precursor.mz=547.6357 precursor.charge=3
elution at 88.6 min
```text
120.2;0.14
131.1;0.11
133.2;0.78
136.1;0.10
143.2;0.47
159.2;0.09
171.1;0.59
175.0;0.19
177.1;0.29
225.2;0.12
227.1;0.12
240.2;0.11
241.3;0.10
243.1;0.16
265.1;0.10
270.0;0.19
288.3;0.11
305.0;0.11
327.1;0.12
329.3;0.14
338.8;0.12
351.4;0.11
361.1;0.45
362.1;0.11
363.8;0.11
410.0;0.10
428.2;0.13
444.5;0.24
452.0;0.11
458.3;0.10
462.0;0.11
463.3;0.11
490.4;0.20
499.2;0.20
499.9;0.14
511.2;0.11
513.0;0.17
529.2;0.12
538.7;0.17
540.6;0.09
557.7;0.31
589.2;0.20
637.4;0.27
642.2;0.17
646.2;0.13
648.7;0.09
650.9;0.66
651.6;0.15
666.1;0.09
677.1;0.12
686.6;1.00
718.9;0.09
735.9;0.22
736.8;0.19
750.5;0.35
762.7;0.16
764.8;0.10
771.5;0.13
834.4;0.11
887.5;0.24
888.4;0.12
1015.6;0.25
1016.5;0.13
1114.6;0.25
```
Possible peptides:
1) VAVASVVQHLFEWR	almost certain
Mods: none
Formula: C77H117N21O19
Precursor mass error: +1.1 ppm
Bond coverage: 13 of 13
Fragment annotation: Imm-F = 120.2, a2 = 143.2, Imm-W = 159.2, b2 = 171.1, y1 = 175.0, b7-H2O(2+) = 305.0, y2 = 361.1, y2 iso1 = 362.1, b5 = 428.2, y6(2+) = 444.5, y3 = 490.4, y8(2+) = 557.7, y4 = 637.4, y10(2+) = 650.9, y11(2+) = 686.6, y12(2+) = 735.9, y5 = 750.5, y13(2+) = 771.5, y6 = 887.5, y6 iso1 = 888.4, y7 = 1015.6, y7 iso1 = 1016.5, y8 = 1114.6

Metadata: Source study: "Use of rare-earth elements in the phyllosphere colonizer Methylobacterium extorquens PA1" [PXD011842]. The biological source of the sample is Methylorubrum extorquens PA1. The sample: strain: PA1; material: bacterial cells. Enzymatic digestion was performed using trypsin. Note that the data were acquired on Orbitrap Fusion with HCD fragmentation. Fragment m/z values are accurate only to about 0.5.